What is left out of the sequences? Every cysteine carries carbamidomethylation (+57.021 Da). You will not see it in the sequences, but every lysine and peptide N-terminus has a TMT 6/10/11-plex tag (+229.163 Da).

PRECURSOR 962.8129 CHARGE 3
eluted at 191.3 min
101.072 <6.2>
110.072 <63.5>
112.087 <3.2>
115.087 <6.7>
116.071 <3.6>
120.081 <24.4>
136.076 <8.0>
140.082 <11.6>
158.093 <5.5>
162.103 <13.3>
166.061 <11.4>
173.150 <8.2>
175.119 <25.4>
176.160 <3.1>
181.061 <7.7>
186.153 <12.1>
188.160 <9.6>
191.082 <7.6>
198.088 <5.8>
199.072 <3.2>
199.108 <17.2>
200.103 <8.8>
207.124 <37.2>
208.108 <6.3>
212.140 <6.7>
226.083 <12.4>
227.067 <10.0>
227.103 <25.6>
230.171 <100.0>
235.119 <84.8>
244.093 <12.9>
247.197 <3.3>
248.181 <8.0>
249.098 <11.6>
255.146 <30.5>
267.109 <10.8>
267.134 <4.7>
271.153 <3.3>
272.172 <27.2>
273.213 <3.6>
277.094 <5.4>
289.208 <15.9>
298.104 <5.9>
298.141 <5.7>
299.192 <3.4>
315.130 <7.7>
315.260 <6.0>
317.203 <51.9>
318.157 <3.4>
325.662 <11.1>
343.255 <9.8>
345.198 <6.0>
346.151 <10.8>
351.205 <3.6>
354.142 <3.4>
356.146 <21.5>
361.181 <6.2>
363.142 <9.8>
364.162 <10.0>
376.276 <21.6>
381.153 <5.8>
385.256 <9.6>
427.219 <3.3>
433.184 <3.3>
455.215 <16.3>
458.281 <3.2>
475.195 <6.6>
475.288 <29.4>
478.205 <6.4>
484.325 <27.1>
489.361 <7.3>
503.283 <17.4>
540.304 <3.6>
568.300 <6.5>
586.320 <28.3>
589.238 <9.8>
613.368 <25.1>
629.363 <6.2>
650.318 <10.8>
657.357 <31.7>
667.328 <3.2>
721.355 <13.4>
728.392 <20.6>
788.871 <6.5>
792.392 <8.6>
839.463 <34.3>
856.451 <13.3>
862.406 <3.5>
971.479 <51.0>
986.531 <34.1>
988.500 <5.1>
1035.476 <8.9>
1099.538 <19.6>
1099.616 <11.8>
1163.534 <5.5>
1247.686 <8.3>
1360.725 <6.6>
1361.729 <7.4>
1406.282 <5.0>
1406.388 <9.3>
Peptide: SWM(ox)AAQDQPHENFIFPEEVLPR
Assignment confidence: very strong
PTMs: oxidation on M3
Formula: C128[13C]4H193N32[15N]O38S
Precursor error: +5.5 ppm
Bond coverage: 16 of 21
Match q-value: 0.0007
Source protein: Photosystem II D2 protein (psbD, Q4G395)
Position in protein: 326-347
Species: Emiliania huxleyi
Stretches of unproven order: Q6-D7, P9-E11, N12-F13, P16-E17
Marked peaks: 175.119 = y1, 272.172 = y2, 385.256 = y3, 484.325 = y4, 613.368 = y5, 839.463 = y7, 986.531 = y8, 1099.616 = y9, 1360.725 = y11, 317.203 = b1, 503.283 = b2, 650.318 = b3, 721.355 = b4, 792.392 = b5, 1035.476 = b7, 1163.534 = b8, 158.093 = y1-NH3, 255.146 = y2-NH3, 586.320 = b3-CH4SO, 657.357 = b4-CH4SO, 728.392 = b5-CH4SO, 856.451 = b6-CH4SO, 971.479 = b7-CH4SO, 1099.538 = b8-CH4SO, 289.208 = a1, 475.288 = a2, 315.130 = internal AQD, 346.151 = internal PHE-H2O, 356.146 = internal PEE, 363.142 = internal HEN-H2O, 364.162 = internal PHE, 381.153 = internal HEN, 455.215 = internal PEEV, 478.205 = internal DQPH, 568.300 = internal PEEVL, 101.072 = imm Q, 110.072 = imm H, 112.087 = imm R-NH3, 120.081 = imm F, 230.171 = cleaved tag, 1361.729 = y11 iso1

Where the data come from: Organism of origin: Emiliania huxleyi. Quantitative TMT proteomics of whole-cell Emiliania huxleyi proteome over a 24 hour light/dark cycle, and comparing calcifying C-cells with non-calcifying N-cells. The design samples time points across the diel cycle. Protein digestion was performed with trypsin. Spectra were recorded on Q Exactive HF using HCD fragmentation.